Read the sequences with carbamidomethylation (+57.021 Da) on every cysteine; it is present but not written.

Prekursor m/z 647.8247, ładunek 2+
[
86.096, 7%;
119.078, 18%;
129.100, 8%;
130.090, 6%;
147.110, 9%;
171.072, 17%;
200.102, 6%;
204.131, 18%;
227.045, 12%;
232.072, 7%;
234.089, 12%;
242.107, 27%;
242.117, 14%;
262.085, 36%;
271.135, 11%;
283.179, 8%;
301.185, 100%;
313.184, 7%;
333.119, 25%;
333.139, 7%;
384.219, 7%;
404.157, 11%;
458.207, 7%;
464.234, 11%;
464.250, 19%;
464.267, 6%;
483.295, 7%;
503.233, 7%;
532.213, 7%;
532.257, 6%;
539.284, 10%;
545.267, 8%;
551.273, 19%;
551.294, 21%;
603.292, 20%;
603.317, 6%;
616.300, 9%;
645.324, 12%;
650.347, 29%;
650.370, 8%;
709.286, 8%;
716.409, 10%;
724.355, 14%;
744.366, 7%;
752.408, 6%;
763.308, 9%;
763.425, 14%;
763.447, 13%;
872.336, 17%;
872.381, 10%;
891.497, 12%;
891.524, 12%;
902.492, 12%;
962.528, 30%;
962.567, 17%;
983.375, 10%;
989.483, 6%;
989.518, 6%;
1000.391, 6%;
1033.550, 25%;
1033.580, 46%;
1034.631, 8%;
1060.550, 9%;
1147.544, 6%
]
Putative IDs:
1) TCAAQLVSYPGK (prob. 0.99)
Molecular formula: C56H91N15O18S | Share of listed intensity explained: 48% | Cleavages seen: 10 of 11 | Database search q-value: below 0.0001 | Source protein: Nuclear cap-binding protein subunit 1 (NCBP1, Q09161) | Position in protein: 331-342 | Protein's organism: Homo sapiens | Residues the ladder does not order: T1-C2
Fragment matches:
[
86.096, 7% = imm. L/I;
119.078, 18% = n/a;
129.100, 8% = y(1)-H2O;
130.090, 6% = n/a;
147.110, 9% = y(1);
171.072, 17% = n/a;
200.102, 6% = internal AQ;
204.131, 18% = y(2);
227.045, 12% = n/a;
232.072, 7% = internal CA;
234.089, 12% = a(2);
242.107, 27% = n/a;
242.117, 14% = n/a;
262.085, 36% = b(2);
271.135, 11% = n/a;
283.179, 8% = n/a;
301.185, 100% = y(3);
313.184, 7% = internal AQL;
333.119, 25% = b(3);
333.139, 7% = n/a;
384.219, 7% = internal AAQL;
404.157, 11% = b(4);
458.207, 7% = n/a;
464.234, 11% = n/a;
464.250, 19% = y(4);
464.267, 6% = n/a;
483.295, 7% = n/a;
503.233, 7% = n/a;
532.213, 7% = b(5);
532.257, 6% = n/a;
539.284, 10% = n/a;
545.267, 8% = n/a;
551.273, 19% = y(5);
551.294, 21% = n/a;
603.292, 20% = n/a;
603.317, 6% = n/a;
616.300, 9% = n/a;
645.324, 12% = n/a;
650.347, 29% = y(6);
650.370, 8% = n/a;
709.286, 8% = n/a;
716.409, 10% = n/a;
724.355, 14% = n/a;
744.366, 7% = b(7);
752.408, 6% = n/a;
763.308, 9% = n/a;
763.425, 14% = y(7);
763.447, 13% = n/a;
872.336, 17% = n/a;
872.381, 10% = n/a;
891.497, 12% = y(8);
891.524, 12% = n/a;
902.492, 12% = n/a;
962.528, 30% = y(9);
962.567, 17% = n/a;
983.375, 10% = n/a;
989.483, 6% = n/a;
989.518, 6% = n/a;
1000.391, 6% = n/a;
1033.550, 25% = n/a;
1033.580, 46% = y(10);
1034.631, 8% = n/a;
1060.550, 9% = n/a;
1147.544, 6% = n/a
]

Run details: The sample under study is from Homo sapiens. Conditions of this sample: material: induced pluripotent stem cells; strain: 32R1-P32. The digesting enzyme was trypsin. The data come from TripleTOF 5600.